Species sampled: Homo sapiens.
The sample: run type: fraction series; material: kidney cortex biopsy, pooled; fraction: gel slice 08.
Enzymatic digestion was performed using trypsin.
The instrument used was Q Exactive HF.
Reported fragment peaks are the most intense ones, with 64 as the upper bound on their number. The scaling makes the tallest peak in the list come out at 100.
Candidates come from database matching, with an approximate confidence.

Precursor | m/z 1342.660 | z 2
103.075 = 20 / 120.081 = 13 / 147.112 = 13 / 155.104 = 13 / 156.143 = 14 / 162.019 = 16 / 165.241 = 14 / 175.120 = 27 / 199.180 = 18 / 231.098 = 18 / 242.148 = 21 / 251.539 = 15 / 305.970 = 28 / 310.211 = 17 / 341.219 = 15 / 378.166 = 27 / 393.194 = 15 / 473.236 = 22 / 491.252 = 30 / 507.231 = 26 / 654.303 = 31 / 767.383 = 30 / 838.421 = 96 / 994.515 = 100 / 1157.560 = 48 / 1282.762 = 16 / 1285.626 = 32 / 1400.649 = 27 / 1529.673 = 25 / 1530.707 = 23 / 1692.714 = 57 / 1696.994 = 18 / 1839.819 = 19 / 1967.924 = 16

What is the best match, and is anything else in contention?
{"ILTEFLQFYEDQYGVALFNSMR": "99%"}

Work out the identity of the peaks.
m/z 994.52: y9
m/z 838.42: y7
m/z 1157.56: y10
m/z 1285.63: y11
m/z 654.30: y5
m/z 767.38: y6
m/z 175.12: y1
m/z 1400.65: y12
m/z 378.17: internal-TEF
m/z 507.23: y4
m/z 242.15: internal-LQ
m/z 1839.82: y15
m/z 231.10: internal-TE
m/z 199.18: a2
m/z 310.21: b3-H2O
m/z 1967.92: y16
m/z 393.19: y3
m/z 341.22: internal-GVAL
m/z 120.08: immonium F

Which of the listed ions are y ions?
y1, y3, y4, y5, y6, y7, y9, y10, y11, y12, y15 and y16.